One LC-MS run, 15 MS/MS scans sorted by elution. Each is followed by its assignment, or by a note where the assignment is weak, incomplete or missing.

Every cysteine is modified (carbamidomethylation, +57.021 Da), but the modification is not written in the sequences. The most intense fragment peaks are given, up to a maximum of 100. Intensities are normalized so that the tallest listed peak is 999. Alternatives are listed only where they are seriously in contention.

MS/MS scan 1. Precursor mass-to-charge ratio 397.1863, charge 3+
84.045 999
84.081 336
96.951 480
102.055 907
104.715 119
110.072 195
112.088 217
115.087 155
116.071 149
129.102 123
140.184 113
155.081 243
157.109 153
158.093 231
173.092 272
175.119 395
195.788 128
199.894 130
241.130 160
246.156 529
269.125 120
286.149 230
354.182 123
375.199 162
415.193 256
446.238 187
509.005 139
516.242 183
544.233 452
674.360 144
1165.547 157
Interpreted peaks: 84.045 [immonium E-H2O], 102.055 [immonium E], 112.088 [immonium R-NH3], 157.109 [y1-H2O], 158.093 [y1-NH3], 175.119 [y1], 246.156 [y2], 269.125 [b2-NH3], 286.149 [b2], 375.199 [y3], 415.193 [b3], 446.238 [y4], 516.242 [a4], 544.233 [b4]
Putative peptide: REEEAEAEAR (prob. 0.99)
Chemical formula: C46H76N16O21; Bond coverage: 7 of 9

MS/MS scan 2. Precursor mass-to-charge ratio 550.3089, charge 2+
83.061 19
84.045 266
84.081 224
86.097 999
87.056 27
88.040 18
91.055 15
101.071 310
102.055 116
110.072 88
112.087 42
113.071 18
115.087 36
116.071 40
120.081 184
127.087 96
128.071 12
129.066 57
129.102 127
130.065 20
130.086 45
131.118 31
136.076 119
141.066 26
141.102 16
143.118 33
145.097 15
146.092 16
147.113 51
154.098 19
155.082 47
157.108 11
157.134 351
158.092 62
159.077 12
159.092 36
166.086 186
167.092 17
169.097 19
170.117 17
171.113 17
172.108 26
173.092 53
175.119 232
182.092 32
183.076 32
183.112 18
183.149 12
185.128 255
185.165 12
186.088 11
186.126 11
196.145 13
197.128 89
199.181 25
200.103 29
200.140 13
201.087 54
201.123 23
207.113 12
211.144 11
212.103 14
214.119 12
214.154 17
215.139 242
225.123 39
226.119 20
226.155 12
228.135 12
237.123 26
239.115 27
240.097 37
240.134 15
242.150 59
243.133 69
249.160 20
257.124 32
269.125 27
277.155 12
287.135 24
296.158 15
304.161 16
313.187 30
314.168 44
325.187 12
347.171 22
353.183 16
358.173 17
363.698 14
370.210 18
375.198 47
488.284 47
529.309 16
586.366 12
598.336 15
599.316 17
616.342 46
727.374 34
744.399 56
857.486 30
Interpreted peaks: 84.045 [immonium E-H2O], 86.097 [immonium L/I], 101.071 [immonium Q], 102.055 [a1], 112.087 [immonium R-NH3], 157.108 [y1-H2O], 158.092 [y1-NH3], 175.119 [y1], 215.139 [a2], 225.123 [b2-H2O], 243.133 [b2], 287.135 [y2-NH3], 296.158 [internal IAE-H2O], 304.161 [y2], 313.187 [internal QIA], 314.168 [internal IAE], 358.173 [y3-NH3], 363.698 [y6-H2O 2+], 370.210 [internal IQQ], 375.198 [y3], 488.284 [y4], 598.336 [y5-H2O], 599.316 [y5-NH3], 616.342 [y5], 727.374 [y6-NH3], 744.399 [y6], 857.486 [y7]
Putative peptide: ELIQQIAER (prob. 0.99)
Chemical formula: C47H82N14O16; Bond coverage: 7 of 8

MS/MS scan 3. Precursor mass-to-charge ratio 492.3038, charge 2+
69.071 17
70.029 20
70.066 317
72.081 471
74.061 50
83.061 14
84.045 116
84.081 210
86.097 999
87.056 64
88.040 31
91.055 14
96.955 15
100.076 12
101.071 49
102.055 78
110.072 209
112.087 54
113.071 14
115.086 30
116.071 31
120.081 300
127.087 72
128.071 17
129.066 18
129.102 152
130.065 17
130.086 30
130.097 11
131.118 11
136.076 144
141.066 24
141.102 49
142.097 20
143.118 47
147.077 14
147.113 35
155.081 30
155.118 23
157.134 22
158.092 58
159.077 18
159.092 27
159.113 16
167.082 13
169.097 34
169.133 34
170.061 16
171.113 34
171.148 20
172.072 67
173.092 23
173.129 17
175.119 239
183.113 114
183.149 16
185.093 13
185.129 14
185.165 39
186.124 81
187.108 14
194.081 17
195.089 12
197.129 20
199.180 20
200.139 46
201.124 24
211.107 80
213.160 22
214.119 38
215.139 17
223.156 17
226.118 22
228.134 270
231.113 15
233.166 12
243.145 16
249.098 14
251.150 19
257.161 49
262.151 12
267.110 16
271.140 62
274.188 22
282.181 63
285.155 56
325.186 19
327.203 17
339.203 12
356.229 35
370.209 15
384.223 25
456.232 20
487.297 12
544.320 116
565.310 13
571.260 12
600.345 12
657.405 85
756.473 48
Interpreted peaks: 72.081 [immonium V], 86.097 [immonium L/I], 87.056 [immonium N], 112.087 [immonium R-NH3], 143.118 [internal LG-CO], 158.092 [y1-NH3], 171.113 [internal LG], 172.072 [internal GN], 175.119 [y1], 185.165 [internal VL-CO], 186.124 [internal NV-CO], 200.139 [a2], 211.107 [b2-NH3], 213.160 [internal VL], 214.119 [internal NV], 228.134 [b2], 257.161 [y2-NH3], 271.140 [internal GNV], 274.188 [y2], 285.155 [internal LGN], 327.203 [b3], 356.229 [y3-NH3], 370.209 [internal GNVV], 384.223 [internal NVLG], 487.297 [y4], 544.320 [y5], 657.405 [y6], 756.473 [y7]
Putative peptide: LNVLGNVVR (prob. 0.99)
Chemical formula: C43H78N14O12; Bond coverage: 6 of 8

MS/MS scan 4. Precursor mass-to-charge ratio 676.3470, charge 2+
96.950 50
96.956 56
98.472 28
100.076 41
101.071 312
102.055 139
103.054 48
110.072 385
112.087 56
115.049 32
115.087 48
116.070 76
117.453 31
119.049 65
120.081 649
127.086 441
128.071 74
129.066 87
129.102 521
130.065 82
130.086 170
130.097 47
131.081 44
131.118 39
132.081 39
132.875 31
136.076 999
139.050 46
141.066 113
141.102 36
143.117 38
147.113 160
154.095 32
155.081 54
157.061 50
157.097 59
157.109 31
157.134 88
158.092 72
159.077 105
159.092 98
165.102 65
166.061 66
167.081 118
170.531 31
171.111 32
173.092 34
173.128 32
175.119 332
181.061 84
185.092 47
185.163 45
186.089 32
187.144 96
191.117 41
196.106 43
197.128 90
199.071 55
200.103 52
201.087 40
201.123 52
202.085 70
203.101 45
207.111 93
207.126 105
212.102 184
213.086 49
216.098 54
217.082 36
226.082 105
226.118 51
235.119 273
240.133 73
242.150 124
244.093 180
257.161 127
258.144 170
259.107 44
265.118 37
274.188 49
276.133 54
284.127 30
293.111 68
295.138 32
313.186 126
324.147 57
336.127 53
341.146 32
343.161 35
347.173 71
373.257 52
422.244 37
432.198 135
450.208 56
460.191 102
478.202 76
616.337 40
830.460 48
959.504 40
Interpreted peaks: 102.055 [immonium E], 112.087 [immonium R-NH3], 131.081 [a2], 136.076 [immonium Y], 141.066 [b2-H2O], 157.109 [y1-H2O], 158.092 [y1-NH3], 159.077 [b2], 175.119 [y1], 212.102 [b3-H2O], 257.161 [y2-NH3], 274.188 [y2], 343.161 [internal NEV], 373.257 [y3], 616.337 [y5], 830.460 [y7], 959.504 [y8]
Putative peptide: ASAYETLNEVVR (prob. 0.99)
Chemical formula: C58H94N16O21; Bond coverage: 7 of 11

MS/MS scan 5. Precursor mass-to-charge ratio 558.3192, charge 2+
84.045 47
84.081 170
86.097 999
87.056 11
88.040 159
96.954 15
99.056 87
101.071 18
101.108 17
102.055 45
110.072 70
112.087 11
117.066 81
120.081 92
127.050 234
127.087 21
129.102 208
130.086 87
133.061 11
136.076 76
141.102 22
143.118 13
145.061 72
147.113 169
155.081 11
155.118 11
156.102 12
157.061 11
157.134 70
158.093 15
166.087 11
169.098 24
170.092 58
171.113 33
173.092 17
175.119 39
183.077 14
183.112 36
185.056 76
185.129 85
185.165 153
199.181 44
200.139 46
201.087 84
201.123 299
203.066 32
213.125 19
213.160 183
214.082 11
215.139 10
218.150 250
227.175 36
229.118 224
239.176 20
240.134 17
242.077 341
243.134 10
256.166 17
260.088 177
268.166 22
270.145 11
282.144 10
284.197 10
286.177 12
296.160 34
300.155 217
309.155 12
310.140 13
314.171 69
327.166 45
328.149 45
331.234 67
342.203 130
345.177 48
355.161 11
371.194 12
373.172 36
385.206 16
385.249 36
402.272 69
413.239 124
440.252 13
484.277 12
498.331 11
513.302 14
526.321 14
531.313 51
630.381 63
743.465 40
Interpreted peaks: 84.045 [immonium E-H2O], 84.081 [immonium K-NH3], 86.097 [immonium L/I], 88.040 [immonium D], 101.108 [immonium K], 102.055 [immonium E], 117.066 [a2], 127.050 [b2-H2O], 129.102 [y1-H2O], 130.086 [y1-NH3], 145.061 [b2], 147.113 [y1], 157.134 [internal AI-CO], 173.092 [internal EA-CO], 183.077 [internal EA-H2O], 185.056 [internal SD-H2O], 185.129 [internal AI], 185.165 [internal LV-CO], 199.181 [internal IL-CO], 200.139 [y2-H2O], 201.087 [internal EA], 201.123 [y2-NH3], 203.066 [internal SD], 213.160 [internal LV], 218.150 [y2], 227.175 [internal IL], 229.118 [internal DI], 242.077 [b3-H2O], 256.166 [internal AIA], 260.088 [b3], 282.144 [internal VEA-H2O], 296.160 [internal EAI-H2O], 300.155 [internal VEA], 314.171 [internal EAI], 331.234 [y3], 342.203 [internal DIL], 345.177 [a4], 355.161 [b4-H2O], 373.172 [b4], 385.206 [internal EAIA], 385.249 [y4-NH3], 402.272 [y4], 413.239 [internal LVEA], 513.302 [y5-H2O], 531.313 [y5], 630.381 [y6], 743.465 [y7]
Putative peptide: GSDILVEAIAK (prob. 0.99)
Chemical formula: C49H86N12O17; Bond coverage: 9 of 10

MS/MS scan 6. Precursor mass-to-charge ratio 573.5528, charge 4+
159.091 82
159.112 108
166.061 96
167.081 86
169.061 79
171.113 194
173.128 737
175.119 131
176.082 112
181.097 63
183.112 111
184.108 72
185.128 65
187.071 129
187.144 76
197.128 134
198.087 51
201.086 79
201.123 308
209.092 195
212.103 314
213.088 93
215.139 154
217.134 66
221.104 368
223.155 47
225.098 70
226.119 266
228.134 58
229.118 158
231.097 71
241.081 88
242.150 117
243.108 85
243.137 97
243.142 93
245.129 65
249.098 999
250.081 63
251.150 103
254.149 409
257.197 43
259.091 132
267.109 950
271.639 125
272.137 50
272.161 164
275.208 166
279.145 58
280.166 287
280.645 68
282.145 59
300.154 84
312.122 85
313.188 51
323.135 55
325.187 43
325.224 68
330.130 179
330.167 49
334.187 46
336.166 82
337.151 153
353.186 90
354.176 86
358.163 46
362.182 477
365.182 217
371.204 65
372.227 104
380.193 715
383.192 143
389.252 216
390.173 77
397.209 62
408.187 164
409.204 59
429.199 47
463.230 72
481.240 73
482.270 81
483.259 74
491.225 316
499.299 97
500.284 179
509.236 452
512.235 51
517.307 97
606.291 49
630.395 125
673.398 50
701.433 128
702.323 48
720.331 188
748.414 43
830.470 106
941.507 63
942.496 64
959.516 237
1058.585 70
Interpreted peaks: 249.098 [b2-H2O], 254.149 [internal GLT-H2O], 257.197 [y2-H2O], 267.109 [b2], 272.161 [internal GLT], 275.208 [y2], 282.145 [internal LEG-H2O], 300.154 [internal LEG], 312.122 [internal EEA-H2O], 313.188 [internal AIQ], 325.187 [internal PNL], 330.130 [internal EEA], 330.167 [internal TVE], 358.163 [internal VEE], 362.182 [b3-H2O], 371.204 [internal QNK], 372.227 [y3-NH3], 380.193 [b3], 389.252 [y3], 429.199 [internal VEEA], 481.240 [a4], 491.225 [b4-H2O], 499.299 [y4-H2O], 500.284 [y4-NH3], 509.236 [b4], 517.307 [y4], 606.291 [b5], 630.395 [y5], 701.433 [y6], 702.323 [b6-H2O], 720.331 [b6], 830.470 [y7], 941.507 [y8-H2O], 942.496 [y8-NH3], 959.516 [y8], 1058.585 [y9]
Putative peptide: EHLEPNLEGLTVEEAIQNKK (prob. 0.99)
Chemical formula: C99H163N27O35; Bond coverage: 13 of 19

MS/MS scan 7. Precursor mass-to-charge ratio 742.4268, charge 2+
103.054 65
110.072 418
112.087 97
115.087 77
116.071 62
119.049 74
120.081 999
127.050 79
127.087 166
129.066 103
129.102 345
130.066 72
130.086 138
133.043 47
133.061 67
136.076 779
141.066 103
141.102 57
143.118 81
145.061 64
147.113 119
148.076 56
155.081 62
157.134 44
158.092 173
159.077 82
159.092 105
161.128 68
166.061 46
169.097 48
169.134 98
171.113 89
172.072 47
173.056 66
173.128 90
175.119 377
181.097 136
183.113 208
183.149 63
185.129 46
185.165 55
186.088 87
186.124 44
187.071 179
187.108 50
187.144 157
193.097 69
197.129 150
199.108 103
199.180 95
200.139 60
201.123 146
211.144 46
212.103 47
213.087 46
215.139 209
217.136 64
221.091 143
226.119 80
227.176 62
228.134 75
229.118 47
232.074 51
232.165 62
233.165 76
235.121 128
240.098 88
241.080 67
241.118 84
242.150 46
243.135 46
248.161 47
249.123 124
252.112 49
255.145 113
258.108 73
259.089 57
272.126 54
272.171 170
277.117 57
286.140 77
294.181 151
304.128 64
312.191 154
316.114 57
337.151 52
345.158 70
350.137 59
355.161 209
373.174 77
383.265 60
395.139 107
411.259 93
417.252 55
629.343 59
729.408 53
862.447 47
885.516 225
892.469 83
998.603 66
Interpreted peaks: 112.087 [immonium R-NH3], 145.061 [a2], 158.092 [y1-NH3], 173.056 [b2], 175.119 [y1], 272.126 [b3], 355.161 [b4-H2O], 373.174 [b4], 885.516 [y8], 998.603 [y9]
Putative peptide: GDVTILPTLVVNSR (prob. 0.90)
Chemical formula: C65H114N18O21; Bond coverage: 6 of 13

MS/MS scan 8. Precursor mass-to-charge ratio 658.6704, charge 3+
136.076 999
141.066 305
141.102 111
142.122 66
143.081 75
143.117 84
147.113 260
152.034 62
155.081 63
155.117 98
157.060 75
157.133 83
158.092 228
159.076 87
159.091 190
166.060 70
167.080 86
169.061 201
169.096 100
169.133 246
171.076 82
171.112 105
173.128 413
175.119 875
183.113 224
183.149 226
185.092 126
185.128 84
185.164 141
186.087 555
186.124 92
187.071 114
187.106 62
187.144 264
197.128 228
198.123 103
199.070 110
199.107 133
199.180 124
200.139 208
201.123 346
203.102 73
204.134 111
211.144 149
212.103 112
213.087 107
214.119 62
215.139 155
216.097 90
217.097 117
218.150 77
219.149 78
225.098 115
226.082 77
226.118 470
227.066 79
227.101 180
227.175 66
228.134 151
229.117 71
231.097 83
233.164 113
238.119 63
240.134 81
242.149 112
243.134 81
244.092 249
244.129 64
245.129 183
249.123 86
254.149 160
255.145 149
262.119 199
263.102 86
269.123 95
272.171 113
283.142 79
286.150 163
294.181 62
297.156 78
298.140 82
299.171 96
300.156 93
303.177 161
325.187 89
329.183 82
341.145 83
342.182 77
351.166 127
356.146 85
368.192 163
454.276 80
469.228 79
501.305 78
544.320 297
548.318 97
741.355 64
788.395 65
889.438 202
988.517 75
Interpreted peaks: 158.092 [a2], 169.061 [b2-NH3], 175.119 [y1], 186.087 [b2], 286.150 [y2-NH3], 299.171 [b3], 303.177 [y2], 325.187 [internal PQV], 329.183 [internal QVT], 341.145 [internal DPQ], 368.192 [b4-H2O], 544.320 [y4], 788.395 [y6], 889.438 [y7]
Putative peptide: ANLSIFDPQVTEDQIQR (prob. 0.99)
Chemical formula: C85H136N24O30; Bond coverage: 7 of 16

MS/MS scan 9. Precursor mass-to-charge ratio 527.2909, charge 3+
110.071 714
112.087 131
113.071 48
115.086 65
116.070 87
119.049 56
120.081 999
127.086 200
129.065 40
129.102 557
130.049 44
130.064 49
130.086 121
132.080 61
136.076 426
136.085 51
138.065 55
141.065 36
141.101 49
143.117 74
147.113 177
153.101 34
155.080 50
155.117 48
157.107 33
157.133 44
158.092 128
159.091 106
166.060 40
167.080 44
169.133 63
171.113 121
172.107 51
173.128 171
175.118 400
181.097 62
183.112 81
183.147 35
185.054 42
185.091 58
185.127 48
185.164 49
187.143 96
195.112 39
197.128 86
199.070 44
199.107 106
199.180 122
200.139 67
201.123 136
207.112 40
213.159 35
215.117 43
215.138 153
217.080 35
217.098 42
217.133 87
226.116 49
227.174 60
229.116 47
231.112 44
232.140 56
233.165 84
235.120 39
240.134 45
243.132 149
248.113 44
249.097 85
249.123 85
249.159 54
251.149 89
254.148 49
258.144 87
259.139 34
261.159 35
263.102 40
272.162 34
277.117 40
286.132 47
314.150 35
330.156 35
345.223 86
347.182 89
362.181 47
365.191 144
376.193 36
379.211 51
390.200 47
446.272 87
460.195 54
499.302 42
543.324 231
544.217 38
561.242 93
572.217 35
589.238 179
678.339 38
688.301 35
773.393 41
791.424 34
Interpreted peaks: 110.071 [immonium H], 112.087 [immonium R-NH3], 120.081 [immonium F], 157.107 [y1-H2O], 158.092 [y1-NH3], 175.118 [y1], 200.139 [a2], 215.117 [y2-NH3], 232.140 [y2], 272.162 [y5 2+], 345.223 [y3], 347.182 [b3-H2O], 365.191 [b3], 446.272 [y4], 543.324 [y5], 678.339 [b6-H2O], 791.424 [b7-H2O]
Putative peptide: NLHPFSLLDPTIGR (prob. 0.45) / NLHPFSLLDPTLGR (prob. 0.45)
Mass alone cannot separate the I and L versions.

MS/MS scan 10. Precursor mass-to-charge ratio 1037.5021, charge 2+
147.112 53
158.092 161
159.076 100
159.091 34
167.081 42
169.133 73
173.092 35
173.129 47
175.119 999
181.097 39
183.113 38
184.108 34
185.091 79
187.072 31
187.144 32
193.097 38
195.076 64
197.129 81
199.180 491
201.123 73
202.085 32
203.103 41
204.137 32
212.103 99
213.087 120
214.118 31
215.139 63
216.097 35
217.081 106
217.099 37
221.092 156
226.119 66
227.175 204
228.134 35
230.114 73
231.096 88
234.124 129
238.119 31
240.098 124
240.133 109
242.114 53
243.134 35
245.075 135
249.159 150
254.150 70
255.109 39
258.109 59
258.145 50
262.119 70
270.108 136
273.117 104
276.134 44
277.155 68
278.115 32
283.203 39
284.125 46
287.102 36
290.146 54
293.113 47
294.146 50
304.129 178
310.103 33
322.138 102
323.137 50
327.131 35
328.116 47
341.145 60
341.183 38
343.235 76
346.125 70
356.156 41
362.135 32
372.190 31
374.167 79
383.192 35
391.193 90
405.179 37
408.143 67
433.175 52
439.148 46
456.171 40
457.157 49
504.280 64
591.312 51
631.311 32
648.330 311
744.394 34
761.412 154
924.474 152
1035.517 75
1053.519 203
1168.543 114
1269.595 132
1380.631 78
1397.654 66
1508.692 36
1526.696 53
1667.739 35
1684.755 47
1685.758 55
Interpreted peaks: 158.092 [y1-NH3], 159.076 [internal GT], 173.129 [internal SL-CO], 175.119 [y1], 183.113 [internal SL-H2O], 187.144 [internal LT-CO], 193.097 [internal YG-CO], 197.129 [internal LT-H2O], 199.180 [a2], 201.123 [internal SL], 203.103 [internal TE-CO], 212.103 [internal QT-H2O], 213.087 [internal TE-H2O], 215.139 [internal LT], 217.081 [internal TD], 221.092 [internal YG], 227.175 [b2], 230.114 [internal QT], 231.096 [internal TE], 240.098 [internal EQ-H2O], 240.133 [internal IGS-H2O], 245.075 [internal DE], 249.159 [internal LY-CO], 258.109 [internal EQ], 258.145 [internal IGS], 273.117 [y2-NH3], 277.155 [internal LY], 290.146 [y2], 293.113 [internal EY], 304.129 [internal YGT-H2O], 322.138 [internal YGT], 328.116 [internal TDE-H2O], 346.125 [internal TDE], 374.167 [y3-NH3], 391.193 [y3], 504.280 [y4], 591.312 [y5], 631.311 [y6-NH3], 648.330 [y6], 744.394 [y7-NH3], 761.412 [y7], 924.474 [y8], 1035.517 [y9-H2O], 1053.519 [y9], 1168.543 [y10], 1269.595 [y11], 1380.631 [y12-NH3], 1397.654 [y12], 1508.692 [y13-H2O], 1526.696 [y13], 1667.739 [y15-NH3], 1684.755 [y15], 1685.758 [y15 isotope]
Putative peptide: LLYGTEQTDEYIGSLTDR (prob. 0.99)
Chemical formula: C90H140N22O34; Bond coverage: 15 of 17

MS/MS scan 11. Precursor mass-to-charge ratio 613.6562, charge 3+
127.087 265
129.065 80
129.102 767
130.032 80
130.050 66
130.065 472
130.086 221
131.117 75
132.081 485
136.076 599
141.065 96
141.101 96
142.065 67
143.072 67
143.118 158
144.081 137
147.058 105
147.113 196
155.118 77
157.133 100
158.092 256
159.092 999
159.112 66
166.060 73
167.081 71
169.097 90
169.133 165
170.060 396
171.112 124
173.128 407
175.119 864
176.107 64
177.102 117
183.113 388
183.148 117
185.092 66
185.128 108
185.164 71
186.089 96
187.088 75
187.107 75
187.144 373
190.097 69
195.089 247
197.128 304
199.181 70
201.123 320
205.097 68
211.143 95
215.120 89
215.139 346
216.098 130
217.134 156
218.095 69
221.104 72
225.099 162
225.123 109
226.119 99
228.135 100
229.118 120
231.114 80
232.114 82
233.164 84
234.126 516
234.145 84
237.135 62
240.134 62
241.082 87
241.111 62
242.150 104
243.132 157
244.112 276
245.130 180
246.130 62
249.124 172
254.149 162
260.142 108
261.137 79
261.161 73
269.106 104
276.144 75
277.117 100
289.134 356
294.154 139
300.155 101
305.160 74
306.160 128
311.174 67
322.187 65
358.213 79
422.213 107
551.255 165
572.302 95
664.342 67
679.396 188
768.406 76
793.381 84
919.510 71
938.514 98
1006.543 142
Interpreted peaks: 158.092 [y1-NH3], 159.092 [immonium W], 175.119 [y1], 305.160 [y2-NH3], 306.160 [a2], 322.187 [y2], 572.302 [y9-NH3 2+], 679.396 [y5], 919.510 [y7-NH3], 1006.543 [y8-NH3]
Putative peptide: WFTLMHSTRPFIFR (prob. 0.60)

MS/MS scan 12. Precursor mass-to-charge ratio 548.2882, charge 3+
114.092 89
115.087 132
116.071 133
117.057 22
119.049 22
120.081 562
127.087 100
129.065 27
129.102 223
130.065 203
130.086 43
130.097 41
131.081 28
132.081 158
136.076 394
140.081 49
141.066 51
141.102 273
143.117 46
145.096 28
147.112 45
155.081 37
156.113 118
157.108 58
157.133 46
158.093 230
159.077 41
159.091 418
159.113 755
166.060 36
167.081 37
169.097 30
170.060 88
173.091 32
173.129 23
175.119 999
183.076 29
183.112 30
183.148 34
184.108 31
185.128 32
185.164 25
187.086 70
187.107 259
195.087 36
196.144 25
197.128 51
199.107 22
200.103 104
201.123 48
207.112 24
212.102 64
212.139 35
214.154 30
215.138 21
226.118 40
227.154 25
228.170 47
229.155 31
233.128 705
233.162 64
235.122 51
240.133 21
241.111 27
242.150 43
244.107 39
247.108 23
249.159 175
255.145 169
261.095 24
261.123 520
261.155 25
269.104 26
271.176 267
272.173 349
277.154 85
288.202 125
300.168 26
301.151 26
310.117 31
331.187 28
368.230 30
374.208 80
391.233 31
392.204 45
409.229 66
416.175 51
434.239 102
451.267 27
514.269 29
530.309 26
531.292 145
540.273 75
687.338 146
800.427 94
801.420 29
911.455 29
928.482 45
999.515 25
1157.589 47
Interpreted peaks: 120.081 [immonium F], 131.081 [internal GT-CO], 141.066 [internal GT-H2O], 145.096 [internal TA-CO], 155.081 [internal TA-H2O], 157.108 [y1-H2O], 158.093 [y1-NH3], 159.077 [internal GT], 159.091 [immonium W], 159.113 [a2], 169.097 [b2-H2O], 173.091 [internal TA], 175.119 [y1], 187.107 [b2], 200.103 [internal AQ], 214.154 [internal QL-CO], 242.150 [internal QL], 244.107 [internal WG], 255.145 [y2-NH3], 272.173 [y2], 300.168 [internal LW], 301.151 [internal TAQ], 392.204 [y3-NH3], 409.229 [y3], 416.175 [internal FMH], 540.273 [y4], 687.338 [y5], 800.427 [y6], 911.455 [y7-NH3], 928.482 [y7], 999.515 [y8], 1157.589 [y10]
Putative peptide: SVLWGTAQLFMHPR (prob. 0.99)
Chemical formula: C76H115N21O18S; Bond coverage: 10 of 13

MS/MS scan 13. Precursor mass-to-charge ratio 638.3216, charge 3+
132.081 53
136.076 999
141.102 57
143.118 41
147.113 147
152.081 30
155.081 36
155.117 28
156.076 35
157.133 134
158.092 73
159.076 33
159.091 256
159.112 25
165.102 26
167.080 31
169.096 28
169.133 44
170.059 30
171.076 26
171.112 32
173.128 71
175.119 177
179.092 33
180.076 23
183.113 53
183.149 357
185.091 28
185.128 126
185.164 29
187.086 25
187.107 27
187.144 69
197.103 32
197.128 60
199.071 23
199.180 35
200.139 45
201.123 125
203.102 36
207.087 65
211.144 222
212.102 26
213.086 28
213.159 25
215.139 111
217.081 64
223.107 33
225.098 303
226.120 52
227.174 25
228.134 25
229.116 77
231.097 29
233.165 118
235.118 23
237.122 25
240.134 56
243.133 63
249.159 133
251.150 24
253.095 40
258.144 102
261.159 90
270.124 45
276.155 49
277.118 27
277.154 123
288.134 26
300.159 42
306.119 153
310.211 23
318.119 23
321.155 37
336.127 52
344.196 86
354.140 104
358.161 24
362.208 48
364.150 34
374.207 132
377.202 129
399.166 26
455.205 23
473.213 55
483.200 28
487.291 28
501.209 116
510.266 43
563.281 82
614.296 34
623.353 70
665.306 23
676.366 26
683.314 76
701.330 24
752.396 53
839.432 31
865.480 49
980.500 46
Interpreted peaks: 136.076 [immonium Y], 147.113 [y1], 159.091 [immonium W], 197.103 [a2], 207.087 [b2-H2O], 225.098 [b2], 258.144 [y2-H2O], 276.155 [y2], 336.127 [b3-H2O], 354.140 [b3], 364.150 [internal SEF], 374.207 [internal YPI], 377.202 [y3], 473.213 [a4], 483.200 [b4-H2O], 487.291 [internal PIYL], 501.209 [b4], 563.281 [y4], 614.296 [b5], 676.366 [y5], 683.314 [b6-H2O], 701.330 [b6], 839.432 [y6]
Putative peptide: HSEFISYPIYLWTEK (prob. 0.99)
Chemical formula: C93H129N19O25; Bond coverage: 11 of 14

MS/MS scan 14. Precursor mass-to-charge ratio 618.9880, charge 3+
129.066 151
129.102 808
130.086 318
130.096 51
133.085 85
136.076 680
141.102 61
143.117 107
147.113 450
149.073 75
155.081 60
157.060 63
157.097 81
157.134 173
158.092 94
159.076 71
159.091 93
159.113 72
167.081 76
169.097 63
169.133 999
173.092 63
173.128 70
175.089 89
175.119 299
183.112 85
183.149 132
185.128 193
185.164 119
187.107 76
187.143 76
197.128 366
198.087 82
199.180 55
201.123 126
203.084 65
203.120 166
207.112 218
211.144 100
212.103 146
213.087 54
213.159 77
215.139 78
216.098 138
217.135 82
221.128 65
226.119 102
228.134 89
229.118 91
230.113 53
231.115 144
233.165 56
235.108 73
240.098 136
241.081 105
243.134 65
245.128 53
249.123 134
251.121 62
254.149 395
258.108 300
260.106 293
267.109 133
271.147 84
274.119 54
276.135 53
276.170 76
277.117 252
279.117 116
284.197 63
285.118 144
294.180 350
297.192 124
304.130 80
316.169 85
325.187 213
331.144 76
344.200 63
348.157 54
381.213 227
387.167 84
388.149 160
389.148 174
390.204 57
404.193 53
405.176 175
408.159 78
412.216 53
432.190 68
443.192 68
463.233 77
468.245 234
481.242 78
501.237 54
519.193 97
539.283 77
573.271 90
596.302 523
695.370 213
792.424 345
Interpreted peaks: 129.102 [y1-H2O], 130.086 [y1-NH3], 147.113 [y1], 157.134 [a2], 185.128 [b2], 198.087 [internal GAS-H2O], 216.098 [internal GAS], 228.134 [internal VGA], 254.149 [internal PVG], 276.170 [y2-H2O], 294.180 [y2], 316.169 [b3], 325.187 [internal PVGA], 331.144 [internal AMQ], 344.200 [internal MVL], 381.213 [y3], 387.167 [internal QEF-H2O], 389.148 [internal MQE], 405.176 [internal QEF], 408.159 [internal EFM], 412.216 [internal PVGAS], 468.245 [y4], 539.283 [y5], 573.271 [b5], 596.302 [y6], 695.370 [y7], 792.424 [y8]
Putative peptide: LAMQEFMVLPVGASSFK (prob. 0.99)
Chemical formula: C85H135N19O23S2; Bond coverage: 11 of 16

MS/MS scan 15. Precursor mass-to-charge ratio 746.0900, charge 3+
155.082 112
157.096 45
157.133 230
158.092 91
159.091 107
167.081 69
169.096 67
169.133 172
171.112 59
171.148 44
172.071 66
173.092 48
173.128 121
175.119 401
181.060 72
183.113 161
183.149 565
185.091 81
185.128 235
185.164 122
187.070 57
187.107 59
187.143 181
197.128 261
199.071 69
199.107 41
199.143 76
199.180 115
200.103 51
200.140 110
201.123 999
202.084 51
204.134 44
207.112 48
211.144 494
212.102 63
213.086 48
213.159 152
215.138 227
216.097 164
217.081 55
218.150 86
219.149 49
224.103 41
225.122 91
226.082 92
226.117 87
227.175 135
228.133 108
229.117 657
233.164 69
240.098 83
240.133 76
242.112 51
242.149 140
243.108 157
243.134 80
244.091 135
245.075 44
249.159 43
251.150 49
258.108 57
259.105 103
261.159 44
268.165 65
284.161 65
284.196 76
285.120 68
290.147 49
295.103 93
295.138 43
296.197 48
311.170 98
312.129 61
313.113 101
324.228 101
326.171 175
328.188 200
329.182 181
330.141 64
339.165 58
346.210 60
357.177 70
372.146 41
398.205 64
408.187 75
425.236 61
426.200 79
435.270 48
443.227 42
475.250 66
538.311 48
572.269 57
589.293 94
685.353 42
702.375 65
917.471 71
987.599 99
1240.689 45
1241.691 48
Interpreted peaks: 200.140 [y2-H2O], 201.123 [a2], 218.150 [y2], 229.117 [b2], 242.149 [internal GAL], 243.108 [internal NGA], 259.105 [internal SNG], 324.228 [internal LIP], 328.188 [b3], 329.182 [y3-NH3], 330.141 [internal SNGA], 339.165 [internal LNE-H2O], 346.210 [y3], 357.177 [internal LNE], 443.227 [internal SQLN], 475.250 [y4], 572.269 [y5-NH3], 589.293 [y5], 685.353 [y6-NH3], 702.375 [y6], 917.471 [y8], 1240.689 [y11], 1241.691 [y11 isotope]
Putative peptide: DLVLSNGALIPLLSQLNEQAK (prob. 0.90)
Chemical formula: C99H170N26O32; Bond coverage: 9 of 20

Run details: The peptides come from proteins digested with trypsin. Fragmentation used: HCD.